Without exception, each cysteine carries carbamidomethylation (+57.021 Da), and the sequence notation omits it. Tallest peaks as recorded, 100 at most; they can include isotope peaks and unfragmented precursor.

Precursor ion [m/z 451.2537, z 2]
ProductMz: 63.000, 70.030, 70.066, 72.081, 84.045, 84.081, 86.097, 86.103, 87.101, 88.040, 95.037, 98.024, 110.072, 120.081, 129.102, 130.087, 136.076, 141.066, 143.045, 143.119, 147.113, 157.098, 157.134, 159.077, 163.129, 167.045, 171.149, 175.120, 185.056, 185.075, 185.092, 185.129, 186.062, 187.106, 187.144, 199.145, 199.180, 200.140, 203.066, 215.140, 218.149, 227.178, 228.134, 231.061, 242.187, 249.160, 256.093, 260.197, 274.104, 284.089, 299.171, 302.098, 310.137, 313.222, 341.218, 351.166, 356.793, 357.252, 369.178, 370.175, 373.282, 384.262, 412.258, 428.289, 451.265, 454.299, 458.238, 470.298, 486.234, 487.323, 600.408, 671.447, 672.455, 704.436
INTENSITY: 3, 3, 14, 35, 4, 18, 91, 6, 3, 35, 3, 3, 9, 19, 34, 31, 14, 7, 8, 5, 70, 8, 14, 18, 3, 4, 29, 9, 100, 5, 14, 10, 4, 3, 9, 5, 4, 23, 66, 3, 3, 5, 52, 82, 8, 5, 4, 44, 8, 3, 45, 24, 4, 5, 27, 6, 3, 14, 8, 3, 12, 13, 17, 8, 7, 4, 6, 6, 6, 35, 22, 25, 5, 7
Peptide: DDAINILK
Est. probability: 99%
Next best: n/a
Modified residues: none
Formula: C39H68N10O14
Calculated monoisotopic mass: 900.4916 Da
Precursor error: +1.3 ppm
Intensity explained: 64%
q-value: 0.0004
From protein: Peptidyl-prolyl cis-trans isomerase (pinn-1, Q9N492)
Protein positions: 78-85
Protein's organism: Caenorhabditis elegans
Assigned peaks: 84.081 imm(K-17), 86.097 imm(L/I), 87.101 imm(L/I)+i, 88.040 a1, 129.102 y1-18, 130.087 y1-17, 147.113 y1, 157.134 int AI-28, 185.129 int AI, 199.180 int IL-28, 200.140 int IN-28, 203.066 a2, 227.178 int IL, 228.134 int IN, 231.061 b2, 242.187 y2-18, 260.197 y2, 274.104 a3, 284.089 b3-18, 299.171 int AIN, 302.098 b3, 341.218 int INI, 373.282 y3, 412.258 int AINI, 470.298 y4-17, 487.323 y4, 600.408 y5, 671.447 y6, 672.455 y6+i

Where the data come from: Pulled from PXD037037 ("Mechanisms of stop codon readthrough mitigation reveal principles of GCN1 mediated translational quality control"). Species listed for the study: Caenorhabditis elegans and Homo sapiens. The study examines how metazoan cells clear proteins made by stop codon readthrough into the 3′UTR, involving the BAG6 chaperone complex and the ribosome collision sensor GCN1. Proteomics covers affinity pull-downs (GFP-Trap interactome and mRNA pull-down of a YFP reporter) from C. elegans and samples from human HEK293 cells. The digestion used trypsin. Data were collected with HCD fragmentation on Q Exactive HF.